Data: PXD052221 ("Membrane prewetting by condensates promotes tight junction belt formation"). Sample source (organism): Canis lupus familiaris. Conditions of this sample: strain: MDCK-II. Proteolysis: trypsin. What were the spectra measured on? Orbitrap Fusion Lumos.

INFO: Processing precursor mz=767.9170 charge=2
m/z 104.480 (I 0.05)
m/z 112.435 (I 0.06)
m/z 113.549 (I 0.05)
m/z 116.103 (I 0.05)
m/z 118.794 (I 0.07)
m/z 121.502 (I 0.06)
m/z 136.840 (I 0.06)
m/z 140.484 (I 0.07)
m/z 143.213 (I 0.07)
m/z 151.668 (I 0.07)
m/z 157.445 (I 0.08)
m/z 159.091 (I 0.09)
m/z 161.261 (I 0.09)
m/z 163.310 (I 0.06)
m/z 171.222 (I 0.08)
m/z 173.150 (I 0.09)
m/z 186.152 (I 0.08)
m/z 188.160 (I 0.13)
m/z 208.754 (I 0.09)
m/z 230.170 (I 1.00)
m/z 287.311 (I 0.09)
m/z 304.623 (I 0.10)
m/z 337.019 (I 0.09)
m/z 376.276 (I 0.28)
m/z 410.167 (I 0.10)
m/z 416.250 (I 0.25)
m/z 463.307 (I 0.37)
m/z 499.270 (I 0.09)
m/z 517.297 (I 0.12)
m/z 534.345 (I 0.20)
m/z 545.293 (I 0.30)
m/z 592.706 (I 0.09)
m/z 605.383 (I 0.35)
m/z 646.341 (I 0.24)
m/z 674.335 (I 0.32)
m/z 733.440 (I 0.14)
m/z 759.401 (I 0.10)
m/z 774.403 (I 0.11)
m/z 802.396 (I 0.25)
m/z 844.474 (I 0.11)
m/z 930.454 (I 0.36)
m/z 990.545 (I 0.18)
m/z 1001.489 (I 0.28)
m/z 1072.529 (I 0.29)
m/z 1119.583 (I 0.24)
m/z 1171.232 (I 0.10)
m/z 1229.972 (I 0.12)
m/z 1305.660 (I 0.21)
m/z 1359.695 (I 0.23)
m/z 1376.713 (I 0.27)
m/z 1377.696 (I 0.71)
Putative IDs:
  (tmt)-WEEQQAASK(tmt)	secure, 99%
Mods: a TMT 6/10/11-plex tag on the N-terminus and a TMT 6/10/11-plex tag on K9; Elemental formula: C62[13C]8H109N15[15N]2O21; Theoretical neutral mass: 1533.8193 Da; Mass error: +0.1 ppm; Intensity explained: 61%; Taxon: Canis lupus; Observed mass: 1533.819 Da
Peak labels:
* 230.170 = cleaved tag
* 463.307 = y2+
* 930.454 = b5+
* 605.383 = y4+
* 674.335 = b3+
* 545.293 = b2+
* 1072.529 = b7+
* 1001.489 = b6+
* 376.276 = y1+
* 416.250 = b1+
* 802.396 = b4+
* 1119.583 = y8+
* 646.341 = a3+
* 534.345 = y3+
* 990.545 = y7+
* 733.440 = y5+
* 517.297 = a2+
* 844.474 = y6-NH3+
* 774.403 = a4+
* 759.401 = p-NH3++
* 159.091 = immonium W